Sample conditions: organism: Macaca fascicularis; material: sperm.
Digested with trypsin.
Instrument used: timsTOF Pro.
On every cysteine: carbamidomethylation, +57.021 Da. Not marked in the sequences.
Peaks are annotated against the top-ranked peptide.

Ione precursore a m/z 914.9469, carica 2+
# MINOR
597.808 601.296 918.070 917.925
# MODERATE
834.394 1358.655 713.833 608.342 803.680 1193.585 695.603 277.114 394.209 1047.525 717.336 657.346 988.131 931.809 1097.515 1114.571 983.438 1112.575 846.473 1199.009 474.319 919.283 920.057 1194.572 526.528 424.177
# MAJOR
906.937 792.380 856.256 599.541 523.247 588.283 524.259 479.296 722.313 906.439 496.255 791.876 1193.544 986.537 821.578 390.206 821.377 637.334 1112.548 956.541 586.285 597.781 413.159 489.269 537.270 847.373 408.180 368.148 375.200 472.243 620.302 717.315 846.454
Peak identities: {"375.200": "y3", "472.243": "y4", "586.285": "y5", "717.336": "y6", "983.438": "y8", "1193.585": "y10", "791.876": "y13^2+", "394.209": "b3", "523.247": "b4", "846.473": "b7", "1112.575": "b9", "588.283": "y10-H2O^2+", "906.439": "p-NH3^2+", "489.269": "int. VFEI"}
Putative IDs:
- FVFEIPLHEMNPNNK [high]
Chemical formula: C84H125N21O23S | Theoretical neutral mass: 1827.8978 Da | Error: -10.1 ppm | Cleavages seen: 9 of 14 | Stretches of unproven order: F1-V2, P6-L7, H8-E9, N13-K15